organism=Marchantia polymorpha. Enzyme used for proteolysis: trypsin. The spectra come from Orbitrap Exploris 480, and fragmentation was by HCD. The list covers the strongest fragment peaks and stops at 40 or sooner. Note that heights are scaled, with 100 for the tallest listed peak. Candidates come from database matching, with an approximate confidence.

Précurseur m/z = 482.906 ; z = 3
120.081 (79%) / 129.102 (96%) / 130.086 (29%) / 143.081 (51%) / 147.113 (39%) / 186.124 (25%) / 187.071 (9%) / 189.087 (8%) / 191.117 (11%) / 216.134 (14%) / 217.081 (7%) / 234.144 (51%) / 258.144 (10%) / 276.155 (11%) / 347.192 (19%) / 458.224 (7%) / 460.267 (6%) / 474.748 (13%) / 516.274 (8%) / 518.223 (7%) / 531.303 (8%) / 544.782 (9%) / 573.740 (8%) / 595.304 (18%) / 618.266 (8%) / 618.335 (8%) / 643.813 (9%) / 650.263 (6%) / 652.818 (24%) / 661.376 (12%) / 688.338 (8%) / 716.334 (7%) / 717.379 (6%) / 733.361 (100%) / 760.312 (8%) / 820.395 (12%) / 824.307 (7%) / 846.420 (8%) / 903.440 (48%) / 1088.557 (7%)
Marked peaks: y1-18 129.102; y1-17 130.086; b2 143.081; y1 147.113; y2-18 258.144; y2 276.155; y3 347.192; y4-17 458.224; y9^2 516.274; y10^2 544.782; y11^2 595.304; y12-18^2 643.813; y12^2 652.818; y13^2 688.338; y6 717.379; y7 846.420; y8 903.440; y10 1088.557
Likeliest peptide: AADTGKGEELQAEK
Probability: 0.99
Competing matches: nothing close
Elemental formula: C59H99N17O25
Theoretical neutral mass: 1445.6998 Da
Matched intensity: 50%
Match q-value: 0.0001
From protein: Uncharacterized protein (Mp_1g17980, A0AAF6ARE0)
Precursor neutral mass: 1445.696 Da
Order not shown by the fragments: E9-Q11
Probably co-isolated: RGFVASDSK, charge 2, m/z 483.75; its peaks: y2 234.144; b4 460.267; b5 531.303; b6 618.335; b7 733.361; b8 820.395